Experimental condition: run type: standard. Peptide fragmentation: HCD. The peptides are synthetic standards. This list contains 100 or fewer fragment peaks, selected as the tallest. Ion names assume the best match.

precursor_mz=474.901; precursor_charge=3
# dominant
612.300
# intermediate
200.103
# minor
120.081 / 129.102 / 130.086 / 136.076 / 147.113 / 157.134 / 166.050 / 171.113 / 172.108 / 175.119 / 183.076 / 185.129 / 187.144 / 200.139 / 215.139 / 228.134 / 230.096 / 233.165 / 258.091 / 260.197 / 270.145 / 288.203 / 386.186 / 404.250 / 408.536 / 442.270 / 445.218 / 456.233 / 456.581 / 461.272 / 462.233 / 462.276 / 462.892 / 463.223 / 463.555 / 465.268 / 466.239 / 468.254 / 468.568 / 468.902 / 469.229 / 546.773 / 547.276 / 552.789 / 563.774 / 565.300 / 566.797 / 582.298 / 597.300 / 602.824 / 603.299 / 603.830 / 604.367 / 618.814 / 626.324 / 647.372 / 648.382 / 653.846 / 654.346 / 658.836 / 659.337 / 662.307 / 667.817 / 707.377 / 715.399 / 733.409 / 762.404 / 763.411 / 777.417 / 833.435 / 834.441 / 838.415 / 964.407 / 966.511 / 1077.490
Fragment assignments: y1 = 147.11; y2 = 260.20; y3(2+) = 187.14; y6 = 707.38; y7 = 838.42; y8 = 966.51; y9(2+) = 563.77; y10(2+) = 612.30; y10(3+) = 408.54; b2 = 200.10; y1-18 = 129.10; y1-17 = 130.09; y10-18(2+) = 603.30; y11-17(2+) = 667.82; b2-17 = 183.08; a2 = 172.11; parent-18(3+) = 468.90; parent-17(3+) = 469.23; internal PC[Carbamidomethyl]-28 = 230.10; internal PC[Carbamidomethyl] = 258.09; internal PC[Carbamidomethyl]K = 386.19
Sequence: AQPC[Carbamidomethyl]KMC[Carbamidomethyl]SSILK (0.99)
Modified residues: carbamidomethylation on C4 and carbamidomethylation on C7
Elemental formula: C58H103N17O18S3
Monoisotopic mass: 1421.6829 Da
Bond coverage: 8 of 11
Observed mass: 1421.681 Da